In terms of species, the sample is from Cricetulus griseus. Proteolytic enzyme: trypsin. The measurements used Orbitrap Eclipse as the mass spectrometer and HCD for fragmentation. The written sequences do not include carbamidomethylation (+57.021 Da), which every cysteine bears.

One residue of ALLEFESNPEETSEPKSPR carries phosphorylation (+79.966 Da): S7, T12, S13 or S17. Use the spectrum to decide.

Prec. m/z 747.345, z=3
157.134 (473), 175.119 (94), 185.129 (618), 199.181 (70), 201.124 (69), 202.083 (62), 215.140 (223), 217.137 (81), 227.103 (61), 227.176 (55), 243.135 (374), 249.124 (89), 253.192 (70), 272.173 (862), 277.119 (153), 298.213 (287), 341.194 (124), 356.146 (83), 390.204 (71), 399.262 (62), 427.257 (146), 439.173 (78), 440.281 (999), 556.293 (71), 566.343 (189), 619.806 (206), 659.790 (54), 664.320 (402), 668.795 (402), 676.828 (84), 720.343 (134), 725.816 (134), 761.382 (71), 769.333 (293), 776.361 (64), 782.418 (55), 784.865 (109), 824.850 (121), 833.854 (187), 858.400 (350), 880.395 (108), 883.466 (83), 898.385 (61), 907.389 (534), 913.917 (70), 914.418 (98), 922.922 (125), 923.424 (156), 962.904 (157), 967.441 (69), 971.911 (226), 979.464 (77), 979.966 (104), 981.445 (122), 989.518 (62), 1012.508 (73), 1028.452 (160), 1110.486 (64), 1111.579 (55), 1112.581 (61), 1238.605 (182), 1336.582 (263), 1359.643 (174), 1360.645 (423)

Site: S17. Peptide: ALLEFESNPEETSEPKS[Phospho]PR. The evidence from y3 at 439.173 and y5 at 664.320 fits S17 and not S13. The ion evidence from y3 at 439.173, y5 at 664.320 and y7 at 880.395 matches a modified S17 and not a modification on T12. Looking at y5 at 664.320, y11(2+) at 668.795 and y11 at 1336.582, the match is with S17, not with S7.

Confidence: high
Marked peaks:
m/z 157.134: a2
m/z 175.119: y1
m/z 185.129: b2
m/z 199.181: internal-LL-28
m/z 202.083: internal-SN
m/z 215.140: internal-LE-28
m/z 227.103: internal-PE
m/z 227.176: internal-LL
m/z 243.135: internal-LE
m/z 249.124: internal-EF-28
m/z 272.173: y2
m/z 277.119: internal-EF
m/z 298.213: b3
m/z 341.194: y3-98
m/z 356.146: internal-PEE
m/z 390.204: internal-LEF
m/z 399.262: a4
m/z 427.257: b4
m/z 439.173: y3
m/z 566.343: y5-98
m/z 619.806: y11-98(2+)
m/z 659.790: y11-18(2+)
m/z 664.320: y5
m/z 668.795: y11(2+)
m/z 676.828: y12-98(2+)
m/z 720.343: y13-98(2+)
m/z 725.816: y12(2+)
m/z 769.333: y13(2+)
m/z 782.418: y7-98
m/z 784.865: y14-98(2+)
m/z 824.850: y14-18(2+)
m/z 833.854: y14(2+)
m/z 858.400: y15-98(2+)
m/z 880.395: y7
m/z 883.466: y8-98
m/z 898.385: y15-18(2+)
m/z 907.389: y15(2+)
m/z 922.922: y16-98(2+)
m/z 923.424: y16-98(2+)+i
m/z 962.904: y16-18(2+)
m/z 971.911: y16(2+)
m/z 979.464: y17-98(2+)
m/z 979.966: y17-98(2+)+i
m/z 981.445: y8
m/z 1012.508: y9-98
m/z 1028.452: y17(2+)
m/z 1110.486: y9
m/z 1238.605: y11-98
m/z 1336.582: y11